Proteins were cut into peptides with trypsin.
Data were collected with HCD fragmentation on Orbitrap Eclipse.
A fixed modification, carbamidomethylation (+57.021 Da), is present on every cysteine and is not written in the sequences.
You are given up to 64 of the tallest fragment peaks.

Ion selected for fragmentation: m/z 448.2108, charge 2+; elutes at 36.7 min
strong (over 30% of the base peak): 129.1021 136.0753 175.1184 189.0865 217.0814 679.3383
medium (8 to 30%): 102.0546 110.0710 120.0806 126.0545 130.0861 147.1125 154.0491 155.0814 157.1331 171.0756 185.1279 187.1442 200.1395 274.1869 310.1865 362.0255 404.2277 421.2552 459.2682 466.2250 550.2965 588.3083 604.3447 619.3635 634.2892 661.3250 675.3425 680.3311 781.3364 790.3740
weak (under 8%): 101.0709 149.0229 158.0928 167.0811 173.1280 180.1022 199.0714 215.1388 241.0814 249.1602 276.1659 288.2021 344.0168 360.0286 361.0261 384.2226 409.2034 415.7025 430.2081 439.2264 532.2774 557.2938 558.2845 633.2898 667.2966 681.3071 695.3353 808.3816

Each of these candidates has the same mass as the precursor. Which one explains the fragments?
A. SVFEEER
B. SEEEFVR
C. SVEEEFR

Best fit: B
Matched fragment ions of the b and y series: 2 for A, 7 for B and 2 for C.

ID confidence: 0.99
Fragment ions: 102.0546 -> immonium E; 120.0806 -> immonium F; 158.0928 -> y1-NH3; 175.1184 -> y1; 189.0865 -> a2; 199.0714 -> b2-H2O; 217.0814 -> b2; 274.1869 -> y2; 404.2277 -> y3-NH3; 421.2552 -> y3; 550.2965 -> y4; 661.3250 -> y5-H2O; 679.3383 -> y5; 790.3740 -> y6-H2O; 808.3816 -> y6
Likely also present: IKGEELSEANVR, 3+, precursor 448.91. Ions: 459.2682 -> y4; 557.2938 -> b5; 588.3083 -> y5; 675.3425 -> y6